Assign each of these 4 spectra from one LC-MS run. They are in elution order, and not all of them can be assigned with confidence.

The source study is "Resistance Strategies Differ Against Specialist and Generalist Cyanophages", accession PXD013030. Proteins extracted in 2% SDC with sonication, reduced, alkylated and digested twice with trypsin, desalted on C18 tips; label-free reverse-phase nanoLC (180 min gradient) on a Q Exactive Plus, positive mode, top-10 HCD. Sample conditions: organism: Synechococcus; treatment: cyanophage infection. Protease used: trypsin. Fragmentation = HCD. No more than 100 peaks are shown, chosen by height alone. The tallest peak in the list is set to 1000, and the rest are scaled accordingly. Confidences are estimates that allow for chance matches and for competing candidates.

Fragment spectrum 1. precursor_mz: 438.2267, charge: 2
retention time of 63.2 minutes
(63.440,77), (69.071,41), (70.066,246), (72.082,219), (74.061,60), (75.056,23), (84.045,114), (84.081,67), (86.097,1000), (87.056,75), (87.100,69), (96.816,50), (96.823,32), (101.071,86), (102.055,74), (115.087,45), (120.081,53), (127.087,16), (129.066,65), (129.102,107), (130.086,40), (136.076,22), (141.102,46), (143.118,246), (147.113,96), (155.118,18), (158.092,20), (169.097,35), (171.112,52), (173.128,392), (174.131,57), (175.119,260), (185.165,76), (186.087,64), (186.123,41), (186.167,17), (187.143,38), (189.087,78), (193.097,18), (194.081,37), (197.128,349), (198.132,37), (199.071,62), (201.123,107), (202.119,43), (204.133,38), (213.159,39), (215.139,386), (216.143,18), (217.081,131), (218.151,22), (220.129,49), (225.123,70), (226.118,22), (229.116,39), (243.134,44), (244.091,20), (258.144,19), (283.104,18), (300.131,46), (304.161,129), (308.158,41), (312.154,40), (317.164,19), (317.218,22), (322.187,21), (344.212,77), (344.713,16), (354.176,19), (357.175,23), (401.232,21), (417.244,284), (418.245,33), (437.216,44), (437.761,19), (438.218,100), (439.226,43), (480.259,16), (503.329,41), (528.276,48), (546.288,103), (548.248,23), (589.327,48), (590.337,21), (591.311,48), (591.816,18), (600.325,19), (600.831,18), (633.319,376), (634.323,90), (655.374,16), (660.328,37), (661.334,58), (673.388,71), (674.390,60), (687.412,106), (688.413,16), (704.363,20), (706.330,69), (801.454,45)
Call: EISELER, 0.85
Theoretical neutral mass: 874.4396 Da | Precursor neutral mass: 874.439 Da
Fragment annotation: 84.045: immonium E-H2O | 86.097: immonium L/I | 87.100: immonium L/I iso1 | 102.055: a1 | 158.092: y1-NH3 | 175.119: y1 | 215.139: a2 | 216.143: a2 iso1 | 225.123: b2-H2O | 243.134: b2 | 304.161: y2 | 308.158: y5-H2O(2+) | 312.154: b3-H2O | 317.164: y5(2+) | 417.244: y3 | 418.245: y3 iso1 | 528.276: y4-H2O | 546.288: y4 | 633.319: y5 | 634.323: y5 iso1

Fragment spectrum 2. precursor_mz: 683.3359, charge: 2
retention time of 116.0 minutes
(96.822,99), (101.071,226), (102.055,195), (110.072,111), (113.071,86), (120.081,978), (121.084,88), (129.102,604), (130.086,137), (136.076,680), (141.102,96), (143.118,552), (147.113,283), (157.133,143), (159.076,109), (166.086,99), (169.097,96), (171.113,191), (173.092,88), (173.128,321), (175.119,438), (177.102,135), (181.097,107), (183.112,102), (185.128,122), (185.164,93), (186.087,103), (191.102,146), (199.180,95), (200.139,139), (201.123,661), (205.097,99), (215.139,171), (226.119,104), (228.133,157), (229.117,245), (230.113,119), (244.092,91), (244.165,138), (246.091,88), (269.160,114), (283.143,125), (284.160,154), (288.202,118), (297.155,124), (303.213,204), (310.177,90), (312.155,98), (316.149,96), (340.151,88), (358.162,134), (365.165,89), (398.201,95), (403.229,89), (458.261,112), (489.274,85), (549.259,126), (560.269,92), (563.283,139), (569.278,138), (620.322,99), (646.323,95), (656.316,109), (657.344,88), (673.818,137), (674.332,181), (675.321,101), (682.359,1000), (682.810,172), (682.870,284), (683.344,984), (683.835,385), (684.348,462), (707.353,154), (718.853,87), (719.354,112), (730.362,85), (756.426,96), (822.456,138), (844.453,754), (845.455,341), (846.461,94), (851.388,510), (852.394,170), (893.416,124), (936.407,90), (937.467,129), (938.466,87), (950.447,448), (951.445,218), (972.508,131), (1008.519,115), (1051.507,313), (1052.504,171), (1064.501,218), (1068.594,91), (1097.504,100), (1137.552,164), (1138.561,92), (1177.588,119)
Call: DIEADGFSIDRK, 0.85
Theoretical neutral mass: 1364.6572 Da | Precursor neutral mass: 1364.657 Da
Fragment annotation: 102.055: immonium E | 120.081: immonium F | 121.084: immonium F iso1 | 129.102: y1-H2O | 130.086: y1-NH3 | 147.113: y1 | 201.123: a2 | 229.117: b2 | 244.092: int. ADG | 303.213: y2 | 316.149: int. SID | 340.151: b3-H2O | 358.162: b3 | 560.269: y10-H2O(2+) | 569.278: y10(2+) | 674.332: precursor-H2O(2+) | 822.456: y7 | 937.467: y8 | 938.466: y8 iso1 | 1008.519: y9 | 1137.552: y10 | 1138.561: y10 iso1

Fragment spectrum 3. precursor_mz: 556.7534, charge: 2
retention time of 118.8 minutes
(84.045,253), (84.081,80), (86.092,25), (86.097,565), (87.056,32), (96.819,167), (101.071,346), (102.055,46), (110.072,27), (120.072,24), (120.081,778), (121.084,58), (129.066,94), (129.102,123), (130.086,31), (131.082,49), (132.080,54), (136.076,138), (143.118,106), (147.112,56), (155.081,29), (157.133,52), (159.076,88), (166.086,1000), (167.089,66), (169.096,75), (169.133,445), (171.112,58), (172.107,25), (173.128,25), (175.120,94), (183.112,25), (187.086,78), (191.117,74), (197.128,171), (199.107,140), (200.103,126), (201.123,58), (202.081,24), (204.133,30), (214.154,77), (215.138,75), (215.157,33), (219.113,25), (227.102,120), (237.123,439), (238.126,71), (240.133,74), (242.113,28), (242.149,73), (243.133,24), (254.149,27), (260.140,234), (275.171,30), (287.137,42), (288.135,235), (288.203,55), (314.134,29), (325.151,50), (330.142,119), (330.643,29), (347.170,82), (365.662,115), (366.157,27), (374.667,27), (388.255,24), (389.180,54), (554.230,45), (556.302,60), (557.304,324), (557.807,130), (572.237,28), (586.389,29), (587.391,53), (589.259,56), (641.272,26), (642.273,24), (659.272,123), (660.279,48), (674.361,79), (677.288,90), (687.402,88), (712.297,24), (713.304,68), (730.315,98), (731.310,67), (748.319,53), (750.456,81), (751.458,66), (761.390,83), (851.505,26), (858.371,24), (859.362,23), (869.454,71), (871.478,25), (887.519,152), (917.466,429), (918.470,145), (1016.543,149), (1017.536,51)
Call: none found
Precursor neutral mass: 1111.492 Da

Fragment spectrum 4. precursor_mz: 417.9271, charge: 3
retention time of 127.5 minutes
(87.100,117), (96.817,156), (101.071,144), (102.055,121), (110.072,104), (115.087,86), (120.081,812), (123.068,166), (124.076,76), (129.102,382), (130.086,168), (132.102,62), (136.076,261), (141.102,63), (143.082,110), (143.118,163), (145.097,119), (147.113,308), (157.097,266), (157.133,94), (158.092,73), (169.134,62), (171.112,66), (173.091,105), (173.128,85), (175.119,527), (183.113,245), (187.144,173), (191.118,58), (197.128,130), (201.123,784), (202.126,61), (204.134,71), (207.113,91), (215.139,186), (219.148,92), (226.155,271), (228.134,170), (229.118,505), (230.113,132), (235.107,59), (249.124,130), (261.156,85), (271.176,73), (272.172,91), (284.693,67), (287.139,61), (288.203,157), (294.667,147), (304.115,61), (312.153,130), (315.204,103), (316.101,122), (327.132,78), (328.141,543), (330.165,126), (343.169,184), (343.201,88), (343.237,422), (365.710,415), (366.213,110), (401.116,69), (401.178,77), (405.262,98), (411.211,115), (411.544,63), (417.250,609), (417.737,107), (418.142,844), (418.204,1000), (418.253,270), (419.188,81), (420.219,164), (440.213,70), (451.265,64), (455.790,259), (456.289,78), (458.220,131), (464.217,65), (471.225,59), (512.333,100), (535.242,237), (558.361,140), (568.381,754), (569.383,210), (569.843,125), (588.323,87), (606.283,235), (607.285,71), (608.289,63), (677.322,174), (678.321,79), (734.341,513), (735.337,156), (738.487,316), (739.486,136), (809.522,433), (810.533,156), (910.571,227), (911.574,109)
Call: no confident match
Precursor neutral mass: 1250.759 Da